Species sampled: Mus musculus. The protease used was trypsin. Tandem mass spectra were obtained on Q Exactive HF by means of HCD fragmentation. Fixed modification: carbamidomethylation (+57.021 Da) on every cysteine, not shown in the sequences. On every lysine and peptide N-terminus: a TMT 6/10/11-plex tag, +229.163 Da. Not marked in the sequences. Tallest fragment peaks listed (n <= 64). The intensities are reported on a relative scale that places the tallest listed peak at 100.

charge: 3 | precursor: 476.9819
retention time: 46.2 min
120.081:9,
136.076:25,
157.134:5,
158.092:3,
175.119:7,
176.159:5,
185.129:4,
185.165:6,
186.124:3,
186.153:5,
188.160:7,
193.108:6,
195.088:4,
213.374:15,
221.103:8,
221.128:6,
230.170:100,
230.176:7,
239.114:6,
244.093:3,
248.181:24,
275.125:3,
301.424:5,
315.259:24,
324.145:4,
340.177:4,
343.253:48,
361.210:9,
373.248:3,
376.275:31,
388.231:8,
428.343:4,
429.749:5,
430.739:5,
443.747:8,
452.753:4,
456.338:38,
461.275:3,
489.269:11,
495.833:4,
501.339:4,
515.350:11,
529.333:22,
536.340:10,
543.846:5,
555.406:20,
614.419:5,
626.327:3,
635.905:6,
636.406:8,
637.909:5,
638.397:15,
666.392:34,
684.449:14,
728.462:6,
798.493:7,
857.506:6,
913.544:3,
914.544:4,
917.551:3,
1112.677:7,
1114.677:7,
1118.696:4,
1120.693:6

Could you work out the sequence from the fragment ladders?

Precursor: m/z 476.9819; charge: 3+; neutral mass: 1427.924 Da.

b-ion ladder, read starting at the N-terminus, from a single proton (1.007):
b1 343.253: +342.246 = L/I with the terminal +229.16
b2 456.338: +113.085 = L/I
b3 555.406: +99.068 = V
b4 684.449: +129.043 = E
b5 798.493: +114.044 = N
From the final b ion to the full peptide (MH+, water subtracted): 612.43 = an unassigned stretch

Result: LLVEN[612.43 Da], incomplete where a mass is shown. Leu and Ile weigh the same, so both are written L.

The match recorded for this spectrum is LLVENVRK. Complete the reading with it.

VRK[TMT6plex] weighs 612.427, for the gap of 612.43.
Its calculated mass is 1427.923 Da, and the precursor gives 1427.924.

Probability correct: 99%
Fragment ions:
230.170	intact tag
315.259	a1
343.253	b1
373.248	y4(2+)
376.275	y1
428.343	a2
456.338	b2
515.350	y2-17
543.846	y7(2+)
555.406	b3
614.419	y3-17
684.449	b4
728.462	y4-17
798.493	b5
857.506	y5-17